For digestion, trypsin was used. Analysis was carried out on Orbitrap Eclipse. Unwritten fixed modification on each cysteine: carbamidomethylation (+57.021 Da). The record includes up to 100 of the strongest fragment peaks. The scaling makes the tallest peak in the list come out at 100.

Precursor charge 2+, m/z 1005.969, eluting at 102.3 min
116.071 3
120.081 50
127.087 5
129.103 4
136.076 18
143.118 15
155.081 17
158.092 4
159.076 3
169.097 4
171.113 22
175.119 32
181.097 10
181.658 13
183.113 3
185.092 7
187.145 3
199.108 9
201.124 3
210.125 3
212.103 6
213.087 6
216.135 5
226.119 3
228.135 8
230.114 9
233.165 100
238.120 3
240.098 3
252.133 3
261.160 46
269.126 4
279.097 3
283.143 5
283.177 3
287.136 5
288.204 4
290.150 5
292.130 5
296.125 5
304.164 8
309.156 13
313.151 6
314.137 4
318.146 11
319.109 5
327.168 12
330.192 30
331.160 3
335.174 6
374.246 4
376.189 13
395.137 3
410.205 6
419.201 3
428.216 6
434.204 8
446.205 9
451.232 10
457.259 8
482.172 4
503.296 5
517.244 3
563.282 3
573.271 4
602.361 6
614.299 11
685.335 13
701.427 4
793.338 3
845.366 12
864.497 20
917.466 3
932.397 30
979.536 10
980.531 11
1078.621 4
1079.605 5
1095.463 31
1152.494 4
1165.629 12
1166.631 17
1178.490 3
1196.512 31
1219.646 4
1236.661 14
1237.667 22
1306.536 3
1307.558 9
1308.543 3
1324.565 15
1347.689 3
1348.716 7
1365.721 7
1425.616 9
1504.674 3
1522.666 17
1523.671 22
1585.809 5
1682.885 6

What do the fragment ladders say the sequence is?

Precursor record: m/z 1005.969 | charge 2+ | neutral mass 2009.923 Da.

y series (read from the C-terminus; start 19.018, water plus a proton):
y1 175.119: +156.101 = R
y2 304.164: +129.045 = E
y3 451.232: +147.068 = F
y4 614.299: +163.067 = Y
y5 685.335: +71.036 = A
y6 845.366: +160.031 = C(+57.02)
y7 932.397: +87.031 = S
y8 1095.463: +163.066 = Y
y9 1196.512: +101.049 = T
y10 1324.565: +128.053 = Q
y11 1425.616: +101.051 = T
y12 1522.666: +97.050 = P
Whole peptide (MH+) minus the last y ion: 488.26 = an unresolved gap

b series read N-terminus first; origin at a proton (1.007):
b2 261.160: +260.153 = a gap that could be F + L/I
b3 374.246: +113.086 = L/I

The complement of y 1522.666 lies 115.03 from b 374.246: D

Partial sequence: [gap 260.153]LDPTQTYSCAYFER. Leu and Ile weigh the same, so both are written L.

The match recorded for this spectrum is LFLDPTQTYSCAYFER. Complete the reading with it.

Gap 260.153 -> LF (260.152)
Calculated mass 2009.919 Da; observed 2009.923 Da.

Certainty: secure, 99%
Marked peaks: y1 at 175.119 | y2 at 304.164 | y3 at 451.232 | y4 at 614.299 | y5 at 685.335 | y6 at 845.366 | y7 at 932.397 | y8 at 1095.463 | y9 at 1196.512 | y10 at 1324.565 | y11 at 1425.616 | y12 at 1522.666 | b2 at 261.160 | b3 at 374.246 | y1-NH3 at 158.092 | y2-NH3 at 287.136 | y3-NH3 at 434.204 | y9-H2O at 1178.490 | y12-H2O at 1504.674 | a2 at 233.165 | PT-H2O internal at 181.097 | DP-CO internal at 185.092 | PT internal at 199.108 | TQ-H2O internal at 212.103 | DP internal at 213.087 | TQ internal at 230.114 | DPT-H2O internal at 296.125 | PTQ-H2O internal at 309.156 | DPT internal at 314.137 | SCA internal at 319.109 | PTQ internal at 327.168 | FLD internal at 376.189 | PTQT internal at 428.216 | YSCA internal at 482.172 | imm F at 120.081 | imm Y at 136.076 | y12 M+1 at 1523.671
Likely also present: AVGTPGYQASVDYVVNTLR, charge 2, m/z 1005.52; its peaks: b2 at 171.113 | b3 at 228.135 | y2 at 288.204 | y4 at 503.296 | y5 at 602.361 | y7 at 864.497 | y10 at 1165.629 | y11 at 1236.661